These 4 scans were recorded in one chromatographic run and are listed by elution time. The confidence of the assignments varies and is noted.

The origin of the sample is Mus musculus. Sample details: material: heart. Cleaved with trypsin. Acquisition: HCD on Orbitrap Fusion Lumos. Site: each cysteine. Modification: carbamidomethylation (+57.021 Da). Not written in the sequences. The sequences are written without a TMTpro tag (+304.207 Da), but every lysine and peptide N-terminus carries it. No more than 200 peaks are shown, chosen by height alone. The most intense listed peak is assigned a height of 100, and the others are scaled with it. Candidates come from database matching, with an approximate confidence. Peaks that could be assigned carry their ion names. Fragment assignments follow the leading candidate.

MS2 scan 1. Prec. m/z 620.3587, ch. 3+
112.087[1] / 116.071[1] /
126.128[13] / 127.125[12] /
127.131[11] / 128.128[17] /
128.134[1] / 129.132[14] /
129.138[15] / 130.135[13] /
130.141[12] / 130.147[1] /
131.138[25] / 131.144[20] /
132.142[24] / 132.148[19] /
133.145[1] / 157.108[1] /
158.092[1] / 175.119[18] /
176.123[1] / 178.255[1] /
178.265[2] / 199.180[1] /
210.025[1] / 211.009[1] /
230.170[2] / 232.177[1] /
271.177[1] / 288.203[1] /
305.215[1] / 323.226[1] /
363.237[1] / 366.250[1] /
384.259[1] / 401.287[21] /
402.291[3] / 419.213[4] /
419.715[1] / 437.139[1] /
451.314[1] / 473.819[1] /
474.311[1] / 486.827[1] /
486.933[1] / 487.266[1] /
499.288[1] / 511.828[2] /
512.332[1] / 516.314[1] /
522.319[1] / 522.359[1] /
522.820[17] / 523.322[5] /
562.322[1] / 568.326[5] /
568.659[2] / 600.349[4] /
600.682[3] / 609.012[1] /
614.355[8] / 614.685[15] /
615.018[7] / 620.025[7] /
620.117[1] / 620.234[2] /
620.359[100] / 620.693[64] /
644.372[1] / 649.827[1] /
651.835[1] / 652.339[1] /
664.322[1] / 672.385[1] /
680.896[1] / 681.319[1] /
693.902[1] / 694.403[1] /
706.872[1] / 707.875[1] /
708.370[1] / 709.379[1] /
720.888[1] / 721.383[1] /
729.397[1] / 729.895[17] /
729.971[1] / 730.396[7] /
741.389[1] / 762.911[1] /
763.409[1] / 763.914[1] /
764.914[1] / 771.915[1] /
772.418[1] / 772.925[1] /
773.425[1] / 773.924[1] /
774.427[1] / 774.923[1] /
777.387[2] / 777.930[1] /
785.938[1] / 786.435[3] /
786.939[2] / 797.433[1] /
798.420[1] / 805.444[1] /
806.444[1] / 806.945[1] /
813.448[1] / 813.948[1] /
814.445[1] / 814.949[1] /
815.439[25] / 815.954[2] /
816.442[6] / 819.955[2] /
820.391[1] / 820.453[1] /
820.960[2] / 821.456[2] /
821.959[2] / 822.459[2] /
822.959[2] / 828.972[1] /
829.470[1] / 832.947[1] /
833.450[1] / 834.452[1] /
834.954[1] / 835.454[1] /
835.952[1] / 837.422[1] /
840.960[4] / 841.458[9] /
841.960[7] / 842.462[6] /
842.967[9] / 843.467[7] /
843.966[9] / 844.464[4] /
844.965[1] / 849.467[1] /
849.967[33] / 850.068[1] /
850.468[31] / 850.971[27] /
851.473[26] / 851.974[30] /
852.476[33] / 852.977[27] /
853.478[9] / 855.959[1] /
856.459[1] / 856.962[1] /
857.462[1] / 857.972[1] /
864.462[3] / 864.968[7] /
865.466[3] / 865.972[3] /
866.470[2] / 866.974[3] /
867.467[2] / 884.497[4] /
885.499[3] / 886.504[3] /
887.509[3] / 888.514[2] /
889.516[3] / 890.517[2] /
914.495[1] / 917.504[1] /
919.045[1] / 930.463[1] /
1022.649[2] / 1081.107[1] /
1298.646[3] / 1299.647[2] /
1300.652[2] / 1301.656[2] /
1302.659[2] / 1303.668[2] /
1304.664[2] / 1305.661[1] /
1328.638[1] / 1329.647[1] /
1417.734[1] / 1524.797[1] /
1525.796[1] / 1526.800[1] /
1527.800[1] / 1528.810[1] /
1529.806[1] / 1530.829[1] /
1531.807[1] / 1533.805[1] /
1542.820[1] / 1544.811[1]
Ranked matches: none found

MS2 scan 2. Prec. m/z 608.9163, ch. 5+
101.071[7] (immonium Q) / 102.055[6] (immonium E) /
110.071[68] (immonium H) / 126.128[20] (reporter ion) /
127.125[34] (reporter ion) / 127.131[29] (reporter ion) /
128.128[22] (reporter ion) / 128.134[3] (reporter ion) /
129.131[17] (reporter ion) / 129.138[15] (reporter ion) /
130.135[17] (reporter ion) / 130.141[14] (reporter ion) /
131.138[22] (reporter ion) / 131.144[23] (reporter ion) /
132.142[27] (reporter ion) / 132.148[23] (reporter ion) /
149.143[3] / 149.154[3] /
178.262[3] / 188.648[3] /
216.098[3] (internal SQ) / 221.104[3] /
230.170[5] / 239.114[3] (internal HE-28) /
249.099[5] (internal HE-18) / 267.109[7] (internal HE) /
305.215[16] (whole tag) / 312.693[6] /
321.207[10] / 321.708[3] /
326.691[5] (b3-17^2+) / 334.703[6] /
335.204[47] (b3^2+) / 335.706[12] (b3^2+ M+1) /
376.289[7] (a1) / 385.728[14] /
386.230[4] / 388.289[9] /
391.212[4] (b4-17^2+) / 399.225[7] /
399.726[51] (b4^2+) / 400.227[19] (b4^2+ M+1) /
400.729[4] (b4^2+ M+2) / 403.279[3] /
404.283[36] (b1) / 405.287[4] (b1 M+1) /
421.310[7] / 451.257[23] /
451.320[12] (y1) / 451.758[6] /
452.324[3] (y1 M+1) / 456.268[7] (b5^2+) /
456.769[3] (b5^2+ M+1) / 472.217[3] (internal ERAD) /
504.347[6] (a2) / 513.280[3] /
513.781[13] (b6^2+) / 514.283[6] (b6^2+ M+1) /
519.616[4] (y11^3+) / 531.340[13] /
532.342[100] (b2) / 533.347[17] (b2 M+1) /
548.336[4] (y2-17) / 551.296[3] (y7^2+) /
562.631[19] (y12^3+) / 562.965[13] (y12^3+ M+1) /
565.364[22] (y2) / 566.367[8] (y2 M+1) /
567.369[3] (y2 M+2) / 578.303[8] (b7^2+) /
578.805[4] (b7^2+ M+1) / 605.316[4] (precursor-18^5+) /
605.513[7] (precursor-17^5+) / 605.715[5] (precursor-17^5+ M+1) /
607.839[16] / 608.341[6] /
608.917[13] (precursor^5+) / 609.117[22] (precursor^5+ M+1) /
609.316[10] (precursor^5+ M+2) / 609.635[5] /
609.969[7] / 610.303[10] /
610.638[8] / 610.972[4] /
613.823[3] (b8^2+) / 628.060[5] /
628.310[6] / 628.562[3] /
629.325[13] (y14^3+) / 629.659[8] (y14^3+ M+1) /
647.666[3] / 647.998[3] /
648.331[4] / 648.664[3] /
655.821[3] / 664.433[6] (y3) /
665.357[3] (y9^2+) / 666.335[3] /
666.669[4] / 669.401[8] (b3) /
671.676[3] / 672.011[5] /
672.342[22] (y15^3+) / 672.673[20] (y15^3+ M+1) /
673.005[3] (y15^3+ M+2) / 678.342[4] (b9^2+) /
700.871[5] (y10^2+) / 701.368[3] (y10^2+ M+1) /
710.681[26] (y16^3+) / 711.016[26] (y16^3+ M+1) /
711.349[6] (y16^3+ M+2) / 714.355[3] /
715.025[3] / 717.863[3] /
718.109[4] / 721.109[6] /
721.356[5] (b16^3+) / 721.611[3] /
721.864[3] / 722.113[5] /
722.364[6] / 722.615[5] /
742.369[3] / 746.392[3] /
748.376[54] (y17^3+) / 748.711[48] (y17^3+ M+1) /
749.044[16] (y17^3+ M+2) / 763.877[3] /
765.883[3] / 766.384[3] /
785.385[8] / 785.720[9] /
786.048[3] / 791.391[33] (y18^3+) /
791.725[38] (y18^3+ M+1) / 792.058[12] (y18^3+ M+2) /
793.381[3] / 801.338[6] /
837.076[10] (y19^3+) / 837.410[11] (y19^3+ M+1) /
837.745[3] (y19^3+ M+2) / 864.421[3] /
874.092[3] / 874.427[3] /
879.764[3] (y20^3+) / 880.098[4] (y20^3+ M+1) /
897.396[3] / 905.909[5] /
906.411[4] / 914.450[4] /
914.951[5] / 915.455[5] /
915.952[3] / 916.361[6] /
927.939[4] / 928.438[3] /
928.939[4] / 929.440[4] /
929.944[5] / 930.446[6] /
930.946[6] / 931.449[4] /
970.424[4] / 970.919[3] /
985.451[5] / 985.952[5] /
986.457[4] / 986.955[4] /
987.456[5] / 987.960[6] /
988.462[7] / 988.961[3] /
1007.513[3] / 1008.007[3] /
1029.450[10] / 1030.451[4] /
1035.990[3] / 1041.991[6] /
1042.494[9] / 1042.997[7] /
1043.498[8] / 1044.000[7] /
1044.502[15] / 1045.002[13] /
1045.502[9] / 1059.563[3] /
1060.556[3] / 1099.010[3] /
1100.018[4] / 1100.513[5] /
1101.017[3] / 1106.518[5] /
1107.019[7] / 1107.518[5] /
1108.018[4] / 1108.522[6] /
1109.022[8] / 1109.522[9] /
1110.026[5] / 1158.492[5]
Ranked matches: {"VQHELDEAEERADIAESQVNK, carrying a sodium ion in place of a proton (+21.982 Da) at an undetermined site": "90%"}

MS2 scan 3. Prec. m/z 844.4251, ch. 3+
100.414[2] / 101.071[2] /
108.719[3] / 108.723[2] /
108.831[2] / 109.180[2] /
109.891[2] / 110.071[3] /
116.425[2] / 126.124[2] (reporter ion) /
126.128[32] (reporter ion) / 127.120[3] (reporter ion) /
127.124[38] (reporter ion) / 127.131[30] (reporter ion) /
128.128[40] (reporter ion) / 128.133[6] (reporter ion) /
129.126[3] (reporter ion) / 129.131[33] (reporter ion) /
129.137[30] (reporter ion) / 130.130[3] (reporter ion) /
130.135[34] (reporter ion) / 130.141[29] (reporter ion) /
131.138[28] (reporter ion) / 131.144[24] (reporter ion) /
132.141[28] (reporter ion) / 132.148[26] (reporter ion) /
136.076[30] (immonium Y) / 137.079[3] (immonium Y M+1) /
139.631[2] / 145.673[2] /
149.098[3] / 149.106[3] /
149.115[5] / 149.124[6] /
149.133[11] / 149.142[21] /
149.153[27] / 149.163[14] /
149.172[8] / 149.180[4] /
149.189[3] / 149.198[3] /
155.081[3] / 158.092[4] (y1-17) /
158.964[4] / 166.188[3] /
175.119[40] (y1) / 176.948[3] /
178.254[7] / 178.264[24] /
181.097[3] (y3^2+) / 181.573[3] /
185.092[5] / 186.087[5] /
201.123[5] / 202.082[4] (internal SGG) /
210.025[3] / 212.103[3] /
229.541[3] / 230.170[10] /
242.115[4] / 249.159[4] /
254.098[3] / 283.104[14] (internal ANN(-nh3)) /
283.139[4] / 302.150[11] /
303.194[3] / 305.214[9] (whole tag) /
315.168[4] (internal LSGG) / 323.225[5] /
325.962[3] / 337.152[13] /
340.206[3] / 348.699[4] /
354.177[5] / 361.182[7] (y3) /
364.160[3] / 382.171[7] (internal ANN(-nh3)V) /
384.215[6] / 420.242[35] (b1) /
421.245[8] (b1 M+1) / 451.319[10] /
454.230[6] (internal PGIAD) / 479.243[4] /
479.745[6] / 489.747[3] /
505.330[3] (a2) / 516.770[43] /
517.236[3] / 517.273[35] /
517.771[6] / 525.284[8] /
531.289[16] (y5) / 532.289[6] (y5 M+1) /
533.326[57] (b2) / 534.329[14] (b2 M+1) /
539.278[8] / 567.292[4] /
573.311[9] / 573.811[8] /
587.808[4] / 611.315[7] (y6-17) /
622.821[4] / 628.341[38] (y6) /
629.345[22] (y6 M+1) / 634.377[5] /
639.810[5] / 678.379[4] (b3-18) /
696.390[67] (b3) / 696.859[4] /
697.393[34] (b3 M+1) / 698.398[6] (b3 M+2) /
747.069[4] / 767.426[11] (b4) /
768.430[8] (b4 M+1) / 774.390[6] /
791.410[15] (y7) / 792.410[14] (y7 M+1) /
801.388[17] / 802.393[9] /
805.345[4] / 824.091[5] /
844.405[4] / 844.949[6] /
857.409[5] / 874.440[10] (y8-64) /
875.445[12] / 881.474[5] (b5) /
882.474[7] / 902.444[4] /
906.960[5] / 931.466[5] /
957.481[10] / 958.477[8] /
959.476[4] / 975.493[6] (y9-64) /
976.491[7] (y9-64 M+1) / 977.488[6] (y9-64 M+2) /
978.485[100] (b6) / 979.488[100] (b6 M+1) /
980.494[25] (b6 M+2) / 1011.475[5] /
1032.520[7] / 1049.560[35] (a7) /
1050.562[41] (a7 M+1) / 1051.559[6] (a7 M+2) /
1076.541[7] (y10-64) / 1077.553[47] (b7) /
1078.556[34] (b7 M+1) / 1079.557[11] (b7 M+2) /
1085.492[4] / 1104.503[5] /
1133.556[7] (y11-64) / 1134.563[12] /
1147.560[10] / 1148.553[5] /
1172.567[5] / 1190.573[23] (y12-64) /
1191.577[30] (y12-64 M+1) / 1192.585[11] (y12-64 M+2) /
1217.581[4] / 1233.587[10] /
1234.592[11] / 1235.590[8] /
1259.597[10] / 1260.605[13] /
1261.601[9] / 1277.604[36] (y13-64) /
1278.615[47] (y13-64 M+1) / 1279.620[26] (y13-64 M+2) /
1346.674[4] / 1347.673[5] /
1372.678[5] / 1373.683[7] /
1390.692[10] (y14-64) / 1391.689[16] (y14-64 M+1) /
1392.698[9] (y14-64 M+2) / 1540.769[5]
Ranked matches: {"DLYANN(-nh3)VLSGGTTM(ox)YPGIADR": "35%", "another sequence or form": "65%"}

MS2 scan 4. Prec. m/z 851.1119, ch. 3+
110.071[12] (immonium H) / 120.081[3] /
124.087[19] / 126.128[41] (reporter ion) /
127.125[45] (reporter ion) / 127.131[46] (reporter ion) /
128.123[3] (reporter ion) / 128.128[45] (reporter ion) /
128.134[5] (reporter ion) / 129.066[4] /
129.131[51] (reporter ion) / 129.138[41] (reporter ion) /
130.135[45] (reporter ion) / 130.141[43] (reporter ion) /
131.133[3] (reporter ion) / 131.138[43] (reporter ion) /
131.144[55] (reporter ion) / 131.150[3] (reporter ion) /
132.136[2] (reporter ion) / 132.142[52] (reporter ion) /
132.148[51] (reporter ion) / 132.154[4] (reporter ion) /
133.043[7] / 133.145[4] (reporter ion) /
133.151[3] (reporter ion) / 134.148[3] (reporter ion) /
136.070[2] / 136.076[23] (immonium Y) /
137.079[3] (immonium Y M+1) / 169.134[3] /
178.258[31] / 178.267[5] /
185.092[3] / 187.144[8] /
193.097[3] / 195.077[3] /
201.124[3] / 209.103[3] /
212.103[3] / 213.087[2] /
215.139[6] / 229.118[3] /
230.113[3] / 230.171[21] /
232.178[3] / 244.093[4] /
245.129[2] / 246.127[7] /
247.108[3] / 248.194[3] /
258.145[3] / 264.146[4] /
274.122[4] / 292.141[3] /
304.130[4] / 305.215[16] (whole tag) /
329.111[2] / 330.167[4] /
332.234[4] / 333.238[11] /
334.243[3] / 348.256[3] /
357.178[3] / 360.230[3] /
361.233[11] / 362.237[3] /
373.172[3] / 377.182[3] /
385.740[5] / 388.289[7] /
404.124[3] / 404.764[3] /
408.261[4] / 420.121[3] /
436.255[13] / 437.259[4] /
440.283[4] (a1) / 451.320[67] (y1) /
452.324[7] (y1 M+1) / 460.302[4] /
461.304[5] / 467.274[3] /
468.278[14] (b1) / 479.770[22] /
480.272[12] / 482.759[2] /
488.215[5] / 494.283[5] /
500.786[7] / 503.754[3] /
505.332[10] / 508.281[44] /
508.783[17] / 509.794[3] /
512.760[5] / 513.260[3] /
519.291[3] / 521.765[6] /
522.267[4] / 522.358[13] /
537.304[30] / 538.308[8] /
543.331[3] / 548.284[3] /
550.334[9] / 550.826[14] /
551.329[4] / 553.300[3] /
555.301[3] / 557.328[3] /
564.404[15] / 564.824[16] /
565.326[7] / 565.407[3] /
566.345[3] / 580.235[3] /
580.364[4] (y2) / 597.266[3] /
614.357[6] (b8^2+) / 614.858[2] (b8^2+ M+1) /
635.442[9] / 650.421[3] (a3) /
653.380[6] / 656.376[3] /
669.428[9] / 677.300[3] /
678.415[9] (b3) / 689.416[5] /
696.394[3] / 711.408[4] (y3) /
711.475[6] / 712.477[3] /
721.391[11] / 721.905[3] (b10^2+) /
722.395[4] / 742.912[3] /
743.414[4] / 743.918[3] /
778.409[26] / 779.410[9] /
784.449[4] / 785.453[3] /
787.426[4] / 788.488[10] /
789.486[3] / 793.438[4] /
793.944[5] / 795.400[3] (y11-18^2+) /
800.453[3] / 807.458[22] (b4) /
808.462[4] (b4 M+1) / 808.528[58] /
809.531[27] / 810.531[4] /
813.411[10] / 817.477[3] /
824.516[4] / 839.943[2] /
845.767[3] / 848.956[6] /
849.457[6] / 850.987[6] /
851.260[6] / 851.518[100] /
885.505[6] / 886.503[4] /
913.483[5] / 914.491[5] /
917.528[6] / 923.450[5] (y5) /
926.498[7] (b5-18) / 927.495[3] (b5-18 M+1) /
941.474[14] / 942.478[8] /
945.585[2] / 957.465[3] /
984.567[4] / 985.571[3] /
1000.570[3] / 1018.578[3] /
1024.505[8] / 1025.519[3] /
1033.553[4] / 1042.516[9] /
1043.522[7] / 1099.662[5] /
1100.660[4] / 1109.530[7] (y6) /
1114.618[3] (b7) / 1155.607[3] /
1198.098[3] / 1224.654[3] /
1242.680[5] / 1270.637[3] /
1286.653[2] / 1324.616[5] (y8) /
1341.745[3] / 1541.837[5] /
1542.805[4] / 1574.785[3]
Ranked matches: {"YPIEHGIITNWD(-h2o)DMEK": "45%", "YPIEHGIITNWDD(-h2o)MEK": "45%", "another sequence or form": "10%"}